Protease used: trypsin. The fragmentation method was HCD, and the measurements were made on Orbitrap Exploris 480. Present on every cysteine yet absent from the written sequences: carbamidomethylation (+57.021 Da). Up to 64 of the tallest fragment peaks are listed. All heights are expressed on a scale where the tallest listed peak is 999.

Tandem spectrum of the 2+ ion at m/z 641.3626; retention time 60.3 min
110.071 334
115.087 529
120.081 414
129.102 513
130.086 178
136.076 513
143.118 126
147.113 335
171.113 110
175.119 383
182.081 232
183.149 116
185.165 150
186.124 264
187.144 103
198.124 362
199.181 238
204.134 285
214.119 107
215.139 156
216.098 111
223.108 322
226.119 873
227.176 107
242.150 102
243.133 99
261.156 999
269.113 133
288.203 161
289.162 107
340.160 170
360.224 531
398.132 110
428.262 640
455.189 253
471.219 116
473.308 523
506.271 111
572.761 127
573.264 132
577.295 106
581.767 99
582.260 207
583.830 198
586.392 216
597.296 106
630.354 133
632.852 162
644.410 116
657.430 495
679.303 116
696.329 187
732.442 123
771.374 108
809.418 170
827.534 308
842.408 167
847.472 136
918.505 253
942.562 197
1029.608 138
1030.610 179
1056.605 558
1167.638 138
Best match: PQNDGIAILVGGK
Certainty: 0.99
Not ruled out: n/a
Formula: C56H96N16O18 | Precursor error: +1.4 ppm | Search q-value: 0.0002 | Measured neutral mass: 1280.711 Da
Ion assignments: 129.102 y1-H2O; 130.086 y1-NH3; 143.118 internal-GI-CO; 147.113 y1; 171.113 internal-GI; 186.124 y2-H2O; 198.124 a2; 199.181 internal-IL-CO; 204.134 y2; 214.119 internal-VGG; 226.119 b2; 227.176 internal-IL; 242.150 internal-GIA; 261.156 y3; 340.160 b3; 360.224 y4; 455.189 b4; 473.308 y5; 583.830 y12-H2O^2; 586.392 y6; 632.852 prec-NH3^2; 657.430 y7; 679.303 b7-NH3; 696.329 b7; 809.418 b8; 827.534 y9; 942.562 y10; 1056.605 y11; 1167.638 y12-NH3